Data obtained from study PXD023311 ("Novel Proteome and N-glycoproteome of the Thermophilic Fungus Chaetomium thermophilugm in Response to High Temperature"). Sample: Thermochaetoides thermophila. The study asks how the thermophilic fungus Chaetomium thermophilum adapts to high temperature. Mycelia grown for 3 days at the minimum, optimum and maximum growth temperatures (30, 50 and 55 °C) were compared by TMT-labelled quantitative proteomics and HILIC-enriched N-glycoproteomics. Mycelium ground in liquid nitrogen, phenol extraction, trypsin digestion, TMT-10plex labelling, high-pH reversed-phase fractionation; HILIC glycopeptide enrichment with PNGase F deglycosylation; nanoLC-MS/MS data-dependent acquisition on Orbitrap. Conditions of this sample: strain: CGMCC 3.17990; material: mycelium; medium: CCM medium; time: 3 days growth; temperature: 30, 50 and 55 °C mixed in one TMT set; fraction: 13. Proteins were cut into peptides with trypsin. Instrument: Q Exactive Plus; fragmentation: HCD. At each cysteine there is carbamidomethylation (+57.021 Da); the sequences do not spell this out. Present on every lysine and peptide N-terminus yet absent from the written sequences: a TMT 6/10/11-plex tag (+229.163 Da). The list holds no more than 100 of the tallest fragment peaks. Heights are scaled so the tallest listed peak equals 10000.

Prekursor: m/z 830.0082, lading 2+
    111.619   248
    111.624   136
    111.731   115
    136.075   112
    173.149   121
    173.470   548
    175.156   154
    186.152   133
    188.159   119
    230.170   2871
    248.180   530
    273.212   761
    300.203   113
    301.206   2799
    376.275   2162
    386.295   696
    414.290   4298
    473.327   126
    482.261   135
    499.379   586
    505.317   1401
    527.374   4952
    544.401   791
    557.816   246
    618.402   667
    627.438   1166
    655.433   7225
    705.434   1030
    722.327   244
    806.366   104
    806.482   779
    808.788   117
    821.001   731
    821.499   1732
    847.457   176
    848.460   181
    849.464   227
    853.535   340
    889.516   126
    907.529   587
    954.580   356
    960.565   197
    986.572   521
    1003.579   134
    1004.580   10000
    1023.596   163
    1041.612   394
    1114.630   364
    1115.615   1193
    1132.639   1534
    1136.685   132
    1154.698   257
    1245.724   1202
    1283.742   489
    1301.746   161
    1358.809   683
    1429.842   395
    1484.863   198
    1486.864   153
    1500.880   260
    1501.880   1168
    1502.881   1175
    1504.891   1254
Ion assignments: 230.170: tag ion; 273.212: a1; 301.206: b1; 376.275: y1; 386.295: a2; 414.290: b2; 499.379: a3; 505.317: y2; 527.374: b3; 557.816: y8-H2O 2+; 618.402: y3; 627.438: a4; 655.433: b4; 705.434: y4; 806.482: y5; 821.001: precursor-H2O 2+; 821.499: precursor-NH3 2+; 853.535: b6; 889.516: y6-H2O; 907.529: y6; 954.580: b7; 986.572: y7-H2O; 1004.580: y7; 1023.596: b8-H2O; 1041.612: b8; 1114.630: y8-H2O; 1115.615: y8-NH3; 1132.639: y8; 1136.685: b9-H2O; 1154.698: b9; 1245.724: y9; 1283.742: b10; 1358.809: y10
What it could be:
- ALLQPTTSIEK: 99%
Theoretical neutral mass: 1658.0020 Da
Precursor error: -0.1 ppm
Explained intensity: 85%
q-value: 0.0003
Observed mass: 1658.002 Da